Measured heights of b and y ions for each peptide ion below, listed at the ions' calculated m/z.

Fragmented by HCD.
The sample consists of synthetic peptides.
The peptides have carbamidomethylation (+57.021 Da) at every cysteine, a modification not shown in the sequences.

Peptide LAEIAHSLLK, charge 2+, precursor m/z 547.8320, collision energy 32
m=147.113 h=36 y1
m=185.128 h=100 b2
m=260.197 h=14 y2
m=299.190 h=3 y5(2+)
m=314.171 h=72 b3
m=334.708 h=5 y6(2+)
m=361.695 h=1 b7(2+)
m=373.281 h=7 y3
m=391.250 h=15 y7(2+)
m=418.237 h=1 b8(2+)
m=427.255 h=6 b4
m=455.771 h=37 y8(2+)
m=460.313 h=27 y4
m=491.290 h=77 y9(2+)
m=498.292 h=3 b5
m=597.372 h=44 y5
m=668.409 h=98 y6
m=722.383 h=12 b7
m=781.493 h=64 y7
m=835.467 h=21 b8
m=910.536 h=89 y8
m=948.551 h=12 b9
m=981.573 h=44 y9

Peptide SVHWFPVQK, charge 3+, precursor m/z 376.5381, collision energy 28
m=147.113 h=23 y1
m=187.108 h=9 b2
m=236.150 h=56 y4(2+)
m=255.627 h=2 b4(2+)
m=275.171 h=39 y2
m=324.167 h=55 b3
m=329.161 h=2 b5(2+)
m=374.240 h=36 y3
m=377.687 h=5 b6(2+)
m=427.221 h=5 b7(2+)
m=471.293 h=100 y4
m=510.246 h=29 b4
m=618.361 h=7 y5
m=657.314 h=28 b5
m=804.440 h=4 y6

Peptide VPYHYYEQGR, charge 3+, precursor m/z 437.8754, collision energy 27
m=175.119 h=2 y1
m=180.603 h=1 y3(2+)
m=197.128 h=2 b2
m=232.140 h=5 y2
m=245.124 h=1 y4(2+)
m=326.656 h=1 y5(2+)
m=360.192 h=12 b3
m=360.199 h=12 y3
m=408.188 h=2 y6(2+)
m=476.714 h=57 b7(2+)
m=476.717 h=57 y7(2+)
m=489.242 h=18 y4
m=497.251 h=3 b4
m=540.743 h=2 b8(2+)
m=558.249 h=24 y8(2+)
m=606.775 h=100 y9(2+)
m=652.305 h=22 y5
m=660.314 h=1 b5
m=815.368 h=39 y6
m=952.420 h=15 b7
m=952.427 h=15 y7
m=1115.490 h=2 y8

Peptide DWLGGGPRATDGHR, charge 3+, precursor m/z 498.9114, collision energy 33
m=175.119 h=14 y1
m=302.114 h=28 b2
m=312.178 h=1 y2
m=369.199 h=23 y3
m=415.198 h=1 b3
m=455.236 h=2 y8(2+)
m=483.747 h=2 y9(2+)
m=512.258 h=7 y10(2+)
m=540.768 h=88 y11(2+)
m=585.274 h=1 y5
m=597.310 h=100 y12(2+)
m=656.311 h=3 y6
m=690.350 h=1 y13(2+)

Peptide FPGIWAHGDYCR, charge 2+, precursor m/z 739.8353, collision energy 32
m=175.119 h=32 y1
m=245.128 h=17 b2
m=302.150 h=71 b3
m=404.164 h=27 y6(2+)
m=415.234 h=23 b4
m=439.682 h=12 y7(2+)
m=498.213 h=54 y3
m=532.722 h=26 y8(2+)
m=601.313 h=8 b5
m=613.240 h=8 y4
m=617.775 h=20 y10(2+)
m=666.301 h=86 y11(2+)
m=670.261 h=54 y5
m=807.320 h=81 y6
m=878.357 h=97 y7
m=981.458 h=10 b9
m=1064.437 h=100 y8
m=1177.521 h=12 y9
m=1234.542 h=37 y10